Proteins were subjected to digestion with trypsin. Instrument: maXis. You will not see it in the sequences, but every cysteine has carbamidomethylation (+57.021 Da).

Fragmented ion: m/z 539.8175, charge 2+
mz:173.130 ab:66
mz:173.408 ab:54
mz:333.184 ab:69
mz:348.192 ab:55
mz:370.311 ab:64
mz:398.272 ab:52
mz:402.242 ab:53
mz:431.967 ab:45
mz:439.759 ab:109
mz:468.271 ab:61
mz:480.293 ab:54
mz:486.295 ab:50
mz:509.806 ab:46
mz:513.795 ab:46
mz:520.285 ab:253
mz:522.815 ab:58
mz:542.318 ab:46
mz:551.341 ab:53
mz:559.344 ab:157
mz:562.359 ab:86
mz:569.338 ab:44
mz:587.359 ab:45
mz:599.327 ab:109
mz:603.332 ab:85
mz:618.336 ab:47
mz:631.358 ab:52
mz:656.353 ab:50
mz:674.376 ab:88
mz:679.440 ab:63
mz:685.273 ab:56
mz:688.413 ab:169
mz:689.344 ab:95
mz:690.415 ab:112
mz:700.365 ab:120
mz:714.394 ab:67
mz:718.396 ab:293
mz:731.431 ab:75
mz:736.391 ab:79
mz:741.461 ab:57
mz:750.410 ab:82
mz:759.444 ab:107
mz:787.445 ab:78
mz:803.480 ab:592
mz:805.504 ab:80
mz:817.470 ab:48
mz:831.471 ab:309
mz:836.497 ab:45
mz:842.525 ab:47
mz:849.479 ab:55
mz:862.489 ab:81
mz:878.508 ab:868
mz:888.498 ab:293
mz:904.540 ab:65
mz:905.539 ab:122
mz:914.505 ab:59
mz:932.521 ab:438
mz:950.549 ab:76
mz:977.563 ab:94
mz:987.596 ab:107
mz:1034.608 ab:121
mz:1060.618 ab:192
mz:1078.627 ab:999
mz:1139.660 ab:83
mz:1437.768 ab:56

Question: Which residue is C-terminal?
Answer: It is lysine (K).

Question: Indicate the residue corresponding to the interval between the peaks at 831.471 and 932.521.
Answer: A residue mass of 101.048, that of threonine (T), matches the observed gap of 101.050.

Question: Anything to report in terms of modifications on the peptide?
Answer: Nope.

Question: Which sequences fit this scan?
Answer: TVYRPTLTK - 99%

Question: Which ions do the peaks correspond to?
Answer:
- p, 1078.627
- y7, 878.508
- a7, 803.480
- b8, 932.521
- b7, 831.471
- b6, 718.396
- b4, 520.285
- y5, 559.344
- b6-H2O, 700.365
- b5-H2O, 599.327
- y7(2+), 439.759
- y8, 977.563
- a2, 173.130
- b8-H2O, 914.505
- y8-H2O(2+), 480.293
- y5-NH3, 542.318

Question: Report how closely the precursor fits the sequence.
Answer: A theoretical m/z of 539.8164 puts the error at +2.0 ppm.

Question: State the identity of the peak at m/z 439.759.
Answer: The peak at m/z 439.759 is the ion y7(2+), which here means the last 7 residues (YRPTLTK), charge 2+.

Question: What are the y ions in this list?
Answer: y5, y7 and y8.